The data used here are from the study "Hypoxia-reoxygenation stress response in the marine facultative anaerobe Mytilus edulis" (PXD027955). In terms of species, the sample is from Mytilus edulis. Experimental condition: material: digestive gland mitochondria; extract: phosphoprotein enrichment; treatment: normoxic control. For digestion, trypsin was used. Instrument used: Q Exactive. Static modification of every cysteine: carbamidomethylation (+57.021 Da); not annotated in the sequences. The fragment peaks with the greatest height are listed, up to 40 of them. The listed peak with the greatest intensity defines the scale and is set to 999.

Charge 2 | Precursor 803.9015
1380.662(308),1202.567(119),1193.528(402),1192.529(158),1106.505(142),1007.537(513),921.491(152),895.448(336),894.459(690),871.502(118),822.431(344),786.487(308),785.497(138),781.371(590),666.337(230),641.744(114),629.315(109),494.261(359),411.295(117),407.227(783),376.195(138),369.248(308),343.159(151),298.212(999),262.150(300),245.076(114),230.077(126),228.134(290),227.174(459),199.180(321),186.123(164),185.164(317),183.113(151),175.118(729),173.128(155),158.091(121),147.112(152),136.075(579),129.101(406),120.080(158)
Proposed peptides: {"LNDEQLIDTASPYK": 0.99}
PTMs: none
Calculated mass: 1605.7886 Da
Precursor error: -0.1 ppm
Matched intensity: 39%
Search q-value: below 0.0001
Residues the ladder does not order: L1-N2, E4-Q5, T9-A10, P12-Y13
Annotation: y1-H2O (129.10), immonium Y (136.08), y1 (147.11), b2 (228.13), b3 (343.16), y3 (407.23), y4 (494.26), y6 (666.34), y7 (781.37), y8 (894.46), y9 (1007.54)